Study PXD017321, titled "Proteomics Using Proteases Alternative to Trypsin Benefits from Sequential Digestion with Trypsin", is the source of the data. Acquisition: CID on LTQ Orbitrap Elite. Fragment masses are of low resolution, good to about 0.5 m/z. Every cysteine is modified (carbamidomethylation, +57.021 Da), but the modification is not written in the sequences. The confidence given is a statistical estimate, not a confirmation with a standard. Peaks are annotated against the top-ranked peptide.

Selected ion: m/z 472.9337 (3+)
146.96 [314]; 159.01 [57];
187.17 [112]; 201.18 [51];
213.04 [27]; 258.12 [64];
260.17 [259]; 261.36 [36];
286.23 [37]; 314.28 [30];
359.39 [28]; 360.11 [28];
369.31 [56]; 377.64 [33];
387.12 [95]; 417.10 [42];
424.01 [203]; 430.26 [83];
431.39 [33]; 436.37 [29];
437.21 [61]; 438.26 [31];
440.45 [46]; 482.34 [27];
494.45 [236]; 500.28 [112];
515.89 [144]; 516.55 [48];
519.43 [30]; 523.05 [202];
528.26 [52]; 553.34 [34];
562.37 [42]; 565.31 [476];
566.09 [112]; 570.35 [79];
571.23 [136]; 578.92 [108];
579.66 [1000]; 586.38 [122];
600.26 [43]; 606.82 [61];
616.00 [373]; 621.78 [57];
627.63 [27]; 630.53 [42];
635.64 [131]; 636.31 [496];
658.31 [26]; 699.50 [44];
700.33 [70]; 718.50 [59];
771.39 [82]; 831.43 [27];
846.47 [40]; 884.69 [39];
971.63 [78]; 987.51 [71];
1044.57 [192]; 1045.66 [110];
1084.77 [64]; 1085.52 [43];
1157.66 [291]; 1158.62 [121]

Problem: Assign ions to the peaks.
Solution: 146.96: y1 +Q, 260.17: y2 +I, 430.26: y4 +GL, 586.38: y5 +R, 699.50: y6 +L, 846.47: y7 +F, 424.01: y7++, 515.89: y9++ +IA, 616.00: y11++ +AE, 187.17: b2 +DA, 258.12: b3 +A, 387.12: b4 +E, 500.28: b5 +I, 571.23: b6 +A, 286.23: b6++, 718.50: b7 +F, 831.43: b8 +L, 987.51: b9 +R, 494.45: b9++, 1044.57: b10 +G, 523.05: b10++, 1157.66: b11 +L, 579.66: b11++, 636.31: b12++ +I, 553.34: b6-H2O, 700.33: b7-H2O, 570.35: b11-H2O++, 159.01: a2, 431.39: y4 iso1, 1045.66: b10 iso1, 1158.62: b11 iso1

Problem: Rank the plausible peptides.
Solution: DAAEIAFLRGLIQ, very strong, 99%

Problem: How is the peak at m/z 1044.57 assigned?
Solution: The signal at m/z 1044.57 is annotated b10: the first 10 residues (DAAEIAFLRG), charge 1+.